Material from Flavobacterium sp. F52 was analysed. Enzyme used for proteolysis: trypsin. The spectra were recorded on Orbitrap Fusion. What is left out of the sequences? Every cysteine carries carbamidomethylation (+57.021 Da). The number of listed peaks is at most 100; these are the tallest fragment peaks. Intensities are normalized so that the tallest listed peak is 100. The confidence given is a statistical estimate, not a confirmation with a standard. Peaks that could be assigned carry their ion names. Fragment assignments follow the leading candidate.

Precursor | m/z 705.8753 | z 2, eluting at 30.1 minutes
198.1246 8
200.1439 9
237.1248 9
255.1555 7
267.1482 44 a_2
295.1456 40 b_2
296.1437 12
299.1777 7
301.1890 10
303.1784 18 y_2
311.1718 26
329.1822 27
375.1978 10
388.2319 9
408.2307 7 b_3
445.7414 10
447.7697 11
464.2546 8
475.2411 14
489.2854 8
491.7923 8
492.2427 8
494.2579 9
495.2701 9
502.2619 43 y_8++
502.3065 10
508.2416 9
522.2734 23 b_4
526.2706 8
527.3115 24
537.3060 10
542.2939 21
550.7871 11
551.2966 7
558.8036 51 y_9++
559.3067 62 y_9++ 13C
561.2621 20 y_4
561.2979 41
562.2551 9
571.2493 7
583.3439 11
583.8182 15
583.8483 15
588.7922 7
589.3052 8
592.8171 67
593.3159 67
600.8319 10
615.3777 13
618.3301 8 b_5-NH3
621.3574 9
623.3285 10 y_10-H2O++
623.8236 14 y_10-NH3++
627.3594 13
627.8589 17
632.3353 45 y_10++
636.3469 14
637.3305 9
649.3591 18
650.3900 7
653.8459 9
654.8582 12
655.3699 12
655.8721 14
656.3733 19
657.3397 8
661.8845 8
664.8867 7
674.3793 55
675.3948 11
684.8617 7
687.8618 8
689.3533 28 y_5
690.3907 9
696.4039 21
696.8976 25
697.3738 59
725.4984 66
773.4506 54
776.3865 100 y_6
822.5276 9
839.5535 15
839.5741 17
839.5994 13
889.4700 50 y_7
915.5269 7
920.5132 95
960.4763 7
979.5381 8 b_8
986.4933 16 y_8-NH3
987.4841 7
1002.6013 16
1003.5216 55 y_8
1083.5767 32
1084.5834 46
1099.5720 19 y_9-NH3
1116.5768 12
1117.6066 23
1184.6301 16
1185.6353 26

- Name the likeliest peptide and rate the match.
  FFLNLSKEEQR (confidence 0.90)
Apparently also in the isolation window: NLTYFVIKEER [z=2] - b_3 329.18, b_4 492.24, y_4 561.30, y_5 674.38, y_6 773.45, y_8 1083.58, y_9 1184.63